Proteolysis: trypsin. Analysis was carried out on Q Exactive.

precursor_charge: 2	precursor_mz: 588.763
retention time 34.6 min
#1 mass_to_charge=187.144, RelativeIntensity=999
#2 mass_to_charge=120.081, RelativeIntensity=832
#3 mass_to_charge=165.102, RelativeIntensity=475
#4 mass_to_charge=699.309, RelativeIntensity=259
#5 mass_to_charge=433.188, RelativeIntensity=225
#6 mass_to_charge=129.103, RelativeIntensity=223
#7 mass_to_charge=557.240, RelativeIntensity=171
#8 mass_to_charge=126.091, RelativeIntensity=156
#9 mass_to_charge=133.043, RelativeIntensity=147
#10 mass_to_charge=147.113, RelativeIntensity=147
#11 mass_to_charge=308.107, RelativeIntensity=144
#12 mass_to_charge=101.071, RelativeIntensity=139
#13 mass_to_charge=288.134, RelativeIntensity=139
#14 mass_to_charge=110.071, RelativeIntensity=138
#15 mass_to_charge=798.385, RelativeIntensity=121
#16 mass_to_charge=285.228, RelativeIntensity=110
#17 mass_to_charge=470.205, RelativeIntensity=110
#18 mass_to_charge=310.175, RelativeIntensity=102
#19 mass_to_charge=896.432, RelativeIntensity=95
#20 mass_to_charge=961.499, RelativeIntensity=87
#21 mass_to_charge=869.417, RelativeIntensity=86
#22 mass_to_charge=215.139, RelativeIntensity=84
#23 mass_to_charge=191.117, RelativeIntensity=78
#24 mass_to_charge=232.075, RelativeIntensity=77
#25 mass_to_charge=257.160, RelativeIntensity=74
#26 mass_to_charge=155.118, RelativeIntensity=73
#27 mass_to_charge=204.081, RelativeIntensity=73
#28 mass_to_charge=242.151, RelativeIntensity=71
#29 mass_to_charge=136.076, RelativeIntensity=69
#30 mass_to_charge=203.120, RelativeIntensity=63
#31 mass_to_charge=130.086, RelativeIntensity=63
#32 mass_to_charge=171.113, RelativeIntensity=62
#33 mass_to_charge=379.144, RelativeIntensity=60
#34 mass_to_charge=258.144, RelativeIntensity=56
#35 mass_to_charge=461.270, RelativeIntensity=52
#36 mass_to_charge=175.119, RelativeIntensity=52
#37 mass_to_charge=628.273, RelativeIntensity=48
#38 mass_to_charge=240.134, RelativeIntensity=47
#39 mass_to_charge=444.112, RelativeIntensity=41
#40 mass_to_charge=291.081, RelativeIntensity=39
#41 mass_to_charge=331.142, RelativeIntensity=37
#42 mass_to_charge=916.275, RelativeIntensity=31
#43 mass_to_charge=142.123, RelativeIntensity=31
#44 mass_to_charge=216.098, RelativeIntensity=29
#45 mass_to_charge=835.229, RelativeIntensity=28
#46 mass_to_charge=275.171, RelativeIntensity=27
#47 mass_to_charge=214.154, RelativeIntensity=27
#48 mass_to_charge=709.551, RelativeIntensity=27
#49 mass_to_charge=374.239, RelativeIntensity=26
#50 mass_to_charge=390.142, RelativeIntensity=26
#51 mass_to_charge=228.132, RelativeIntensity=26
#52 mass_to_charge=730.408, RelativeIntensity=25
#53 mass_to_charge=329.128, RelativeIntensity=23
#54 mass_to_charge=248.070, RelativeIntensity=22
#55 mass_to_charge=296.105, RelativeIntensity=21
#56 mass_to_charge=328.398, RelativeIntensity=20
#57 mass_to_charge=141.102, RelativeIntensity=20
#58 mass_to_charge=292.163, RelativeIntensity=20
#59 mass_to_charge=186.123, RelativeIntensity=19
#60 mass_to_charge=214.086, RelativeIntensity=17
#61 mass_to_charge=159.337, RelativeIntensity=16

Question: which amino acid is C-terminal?
Residue: lysine (K).

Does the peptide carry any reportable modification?
Yes. Mods: carbamidomethylation on C2 and carbamidomethylation on C8.

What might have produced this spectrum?
FC(cam)AVAASC(cam)YK, 99%

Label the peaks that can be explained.
mz,ion
120.081,Imm-F
699.309,y6
129.103,y1-18
557.240,y4
133.043,Imm-C(cam)
147.113,y1
308.107,b2
798.385,y7
470.205,y3
310.175,y2
869.417,y8
242.151,internal-AVA
136.076,Imm-Y
130.086,y1-17
379.144,b3
628.273,y5
331.142,internal-C(cam)AV
390.142,internal-AASC(cam)
292.163,y2-18

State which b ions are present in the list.
b2 and b3.

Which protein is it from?
Putative L-ribulose-5-phosphate 4-epimerase (TPHV1_80108, A0A0B7H281, Treponema phagedenis), residues 89 to 98; the same sequence is also encoded elsewhere (other genes: 1).

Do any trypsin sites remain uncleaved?
Missed cleavages: none.

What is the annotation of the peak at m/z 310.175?
m/z 310.175: y2, the last 2 residues (YK), charge 1+.